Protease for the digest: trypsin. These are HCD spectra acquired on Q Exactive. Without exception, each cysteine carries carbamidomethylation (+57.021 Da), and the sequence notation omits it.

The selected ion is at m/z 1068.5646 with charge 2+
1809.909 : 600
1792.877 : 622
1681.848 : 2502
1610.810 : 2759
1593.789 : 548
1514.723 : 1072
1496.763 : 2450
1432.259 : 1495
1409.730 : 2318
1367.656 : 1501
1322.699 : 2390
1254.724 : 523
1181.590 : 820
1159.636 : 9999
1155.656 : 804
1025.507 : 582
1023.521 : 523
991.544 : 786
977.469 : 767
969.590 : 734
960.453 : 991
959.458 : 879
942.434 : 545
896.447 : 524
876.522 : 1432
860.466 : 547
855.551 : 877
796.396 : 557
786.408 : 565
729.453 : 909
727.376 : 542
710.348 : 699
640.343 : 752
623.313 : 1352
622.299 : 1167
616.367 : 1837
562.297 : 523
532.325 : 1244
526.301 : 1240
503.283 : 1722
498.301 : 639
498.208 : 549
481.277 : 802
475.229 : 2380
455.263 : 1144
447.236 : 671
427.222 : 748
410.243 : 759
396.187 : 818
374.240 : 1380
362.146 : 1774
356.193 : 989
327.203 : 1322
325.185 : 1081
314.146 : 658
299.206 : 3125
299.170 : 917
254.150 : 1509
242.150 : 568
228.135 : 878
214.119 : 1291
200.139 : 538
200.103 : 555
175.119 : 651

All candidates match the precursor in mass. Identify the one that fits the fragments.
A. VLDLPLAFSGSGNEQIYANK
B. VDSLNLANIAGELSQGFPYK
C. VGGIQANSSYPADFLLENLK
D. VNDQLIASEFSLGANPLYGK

C: VGGIQANSSYPADFLLENLK.

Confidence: fairly high, 90%
Marked peaks: y3 (374.240); y4 (503.283); y5 (616.367); y6 (729.453); y7 (876.522); y8 (991.544); y10 (1159.636); y11 (1322.699); y12 (1409.730); y13 (1496.763); y14 (1610.810); y15 (1681.848); y16 (1809.909); b3 (214.119); b4 (327.203); b5 (455.263); b6 (526.301); b7 (640.343); b8 (727.376); b10 (977.469); y14-NH3 (1593.789); y16-NH3 (1792.877); y16-H2O++ (896.447); b7-NH3 (623.313); b8-NH3 (710.348); b9-H2O (796.396); b10-H2O (959.458); b10-NH3 (960.453); a4 (299.206); a6 (498.301); int. QA (200.103); int. NL-CO (200.139); int. NL (228.135); int. IQ (242.150); int. GIQ (299.170); int. QAN (314.146); int. GGIQ (356.193)